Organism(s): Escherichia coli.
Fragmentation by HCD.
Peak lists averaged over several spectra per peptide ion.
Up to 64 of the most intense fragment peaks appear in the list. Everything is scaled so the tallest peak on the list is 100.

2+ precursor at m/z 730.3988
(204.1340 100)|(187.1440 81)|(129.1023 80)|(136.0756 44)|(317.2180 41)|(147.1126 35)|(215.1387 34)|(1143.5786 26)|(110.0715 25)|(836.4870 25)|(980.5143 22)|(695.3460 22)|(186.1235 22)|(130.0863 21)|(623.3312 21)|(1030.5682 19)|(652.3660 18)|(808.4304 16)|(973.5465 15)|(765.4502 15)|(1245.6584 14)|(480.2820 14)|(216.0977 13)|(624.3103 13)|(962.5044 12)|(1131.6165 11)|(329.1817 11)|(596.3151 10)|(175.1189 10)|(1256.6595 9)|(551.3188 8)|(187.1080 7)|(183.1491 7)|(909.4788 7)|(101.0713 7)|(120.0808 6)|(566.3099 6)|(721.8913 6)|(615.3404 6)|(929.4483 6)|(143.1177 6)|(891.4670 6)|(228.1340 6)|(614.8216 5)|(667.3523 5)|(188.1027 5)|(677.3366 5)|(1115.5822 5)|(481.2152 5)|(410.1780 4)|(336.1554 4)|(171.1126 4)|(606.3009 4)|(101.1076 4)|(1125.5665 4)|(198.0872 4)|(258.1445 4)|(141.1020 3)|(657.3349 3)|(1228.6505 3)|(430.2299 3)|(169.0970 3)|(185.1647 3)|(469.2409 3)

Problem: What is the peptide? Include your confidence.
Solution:
* TLNTGHAITAYLGK: confident, 99%

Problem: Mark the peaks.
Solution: 147.1126 [y1]; 204.1340 [y2]; 317.2180 [y3]; 480.2820 [y4]; 551.3188 [y5]; 652.3660 [y6]; 765.4502 [y7]; 836.4870 [y8]; 973.5465 [y9]; 1030.5682 [y10]; 1131.6165 [y11]; 566.3099 [y11++]; 1245.6584 [y12]; 623.3312 [y12++]; 215.1387 [b2]; 329.1817 [b3]; 430.2299 [b4]; 624.3103 [b6]; 695.3460 [b7]; 808.4304 [b8]; 909.4788 [b9]; 980.5143 [b10]; 1143.5786 [b11]; 1256.6595 [b12]; 129.1023 [y1-H2O]; 130.0863 [y1-NH3]; 186.1235 [y2-H2O]; 187.1080 [y2-NH3]; 614.8216 [y12-NH3++]; 469.2409 [b5-H2O]; 606.3009 [b6-H2O]; 677.3366 [b7-H2O]; 891.4670 [b9-H2O]; 962.5044 [b10-H2O]; 1125.5665 [b11-H2O]; 187.1440 [a2]; 596.3151 [a6]; 667.3523 [a7]; 1115.5822 [a11]; 721.8913 [prec-NH3++]; 143.1177 [internal-LG-CO]; 171.1126 [internal-LG]; 188.1027 [internal-NT-CO]; 198.0872 [internal-NT-H2O]; 216.0977 [internal-NT]; 228.1340 [internal-LN]; 336.1554 [internal-TAY]; 410.1780 [internal-NTGH]; 101.1076 [K immonium]; 110.0715 [H immonium]; 136.0756 [Y immonium]

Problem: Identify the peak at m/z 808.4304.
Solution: The signal at m/z 808.4304 is annotated b8: the first 8 residues (TLNTGHAI), charge 1+.

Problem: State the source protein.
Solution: Mannitol-1-phosphate 5-dehydrogenase (mtlD, P09424), residues 215 to 228.

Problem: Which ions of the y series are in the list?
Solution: y1, y2, y3, y4, y5, y6, y7, y8, y9, y10, y11 and y12.

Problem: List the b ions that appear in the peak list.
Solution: b2, b3, b4, b6, b7, b8, b9, b10, b11 and b12.